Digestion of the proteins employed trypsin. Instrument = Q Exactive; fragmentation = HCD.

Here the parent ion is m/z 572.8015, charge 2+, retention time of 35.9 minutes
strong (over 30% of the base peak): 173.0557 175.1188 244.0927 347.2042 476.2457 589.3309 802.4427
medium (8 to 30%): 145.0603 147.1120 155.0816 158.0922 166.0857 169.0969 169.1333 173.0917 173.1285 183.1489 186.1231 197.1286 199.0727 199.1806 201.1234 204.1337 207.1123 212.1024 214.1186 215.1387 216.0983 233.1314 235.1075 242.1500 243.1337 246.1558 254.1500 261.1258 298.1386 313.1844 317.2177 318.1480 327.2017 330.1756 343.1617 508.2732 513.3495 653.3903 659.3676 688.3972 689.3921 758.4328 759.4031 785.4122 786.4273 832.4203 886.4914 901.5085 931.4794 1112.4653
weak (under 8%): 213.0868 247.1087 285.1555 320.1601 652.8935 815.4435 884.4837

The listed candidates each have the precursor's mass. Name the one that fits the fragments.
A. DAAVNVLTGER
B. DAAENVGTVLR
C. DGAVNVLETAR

C

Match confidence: confident
Interpreted peaks: 145.0603: a2; 155.0816: int TA-H2O; 158.0922: y1-NH3; 173.0557: b2; 173.0917: int TA; 175.1188: y1; 186.1231: int VN-CO; 214.1186: int VN; 215.1387: int LE-CO; 216.0983: a3; 243.1337: int LE; 244.0927: b3; 246.1558: y2; 285.1555: int AVN; 313.1844: int VNV; 327.2017: int NVL; 330.1756: y3-NH3; 343.1617: b4; 347.2042: y3; 476.2457: y4; 589.3309: y5; 688.3972: y6; 785.4122: y7-NH3; 802.4427: y7; 884.4837: y8-NH3; 901.5085: y8